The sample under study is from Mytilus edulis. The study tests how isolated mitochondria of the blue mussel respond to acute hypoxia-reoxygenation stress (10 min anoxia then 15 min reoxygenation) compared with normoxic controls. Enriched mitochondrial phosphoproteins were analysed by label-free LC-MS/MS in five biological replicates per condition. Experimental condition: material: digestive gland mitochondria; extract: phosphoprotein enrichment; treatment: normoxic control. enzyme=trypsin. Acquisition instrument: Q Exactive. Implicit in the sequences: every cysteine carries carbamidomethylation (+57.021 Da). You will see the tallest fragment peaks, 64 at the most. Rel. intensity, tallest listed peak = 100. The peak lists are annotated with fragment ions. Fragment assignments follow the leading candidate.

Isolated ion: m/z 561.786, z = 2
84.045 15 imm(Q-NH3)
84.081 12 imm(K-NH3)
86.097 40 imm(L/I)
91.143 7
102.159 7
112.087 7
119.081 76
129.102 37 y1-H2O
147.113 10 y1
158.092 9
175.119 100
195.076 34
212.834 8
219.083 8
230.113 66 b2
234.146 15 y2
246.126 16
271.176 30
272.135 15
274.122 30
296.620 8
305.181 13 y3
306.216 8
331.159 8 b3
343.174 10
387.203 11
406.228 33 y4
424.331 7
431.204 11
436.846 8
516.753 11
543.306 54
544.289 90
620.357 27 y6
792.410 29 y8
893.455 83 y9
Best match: TQTGDTLTASK - 0.99
Modified residues: none | Elemental formula: C45H79N13O20 | Monoisotopic mass: 1121.5564 Da | Share of listed intensity explained: 41% | From protein: FusA (MEDL_41049, A0A8S3T2H5) | Species: Mytilus edulis | Precursor neutral mass: 1121.557 Da | Order not fixed by the main ion series: T1-Q2, G4-D5, T6-L7